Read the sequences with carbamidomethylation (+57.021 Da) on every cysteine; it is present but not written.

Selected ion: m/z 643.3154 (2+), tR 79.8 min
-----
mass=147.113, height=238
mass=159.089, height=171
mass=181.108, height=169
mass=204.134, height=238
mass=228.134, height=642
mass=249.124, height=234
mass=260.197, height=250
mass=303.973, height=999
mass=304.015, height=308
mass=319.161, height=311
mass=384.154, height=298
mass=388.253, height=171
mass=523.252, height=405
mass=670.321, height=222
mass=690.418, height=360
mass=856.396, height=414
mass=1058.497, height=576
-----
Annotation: 147.113 y1; 204.134 y2; 319.161 y3; 523.252 y5; 670.321 y6; 856.396 y7; 1058.497 y9; 228.134 b2; 159.089 imm(W)
Candidate sequences:
1. VQTTWFGFN[Deamidated]GK	high, 98%
Modified residues: deamidation on N9; Molecular formula: C61H84N14O17; Calculated mass: 1284.6139 Da; Error: +1.8 ppm; Share of listed intensity explained: 54%; Bonds covered: 7 of 10; Protein: Inositol polyphosphate 5-phosphatase Ka isoform X1 (inpp5ka, A0A8M3AHJ9); Location: 330-340; Taxon: Danio rerio; Observed mass: 1284.616 Da; Order taken from the database: V1-Q2, G7-F8

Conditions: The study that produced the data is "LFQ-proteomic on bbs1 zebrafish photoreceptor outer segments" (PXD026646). Origin (species): Danio rerio. The sample: material: photoreceptor outer segments (retina); genotype: bbs1 knockout; time: adult, 5 months; extract: sucrose gradient enriched outer segments. Proteolytic enzyme: trypsin. Instrument used: Q Exactive HF. Fragmentation used: HCD.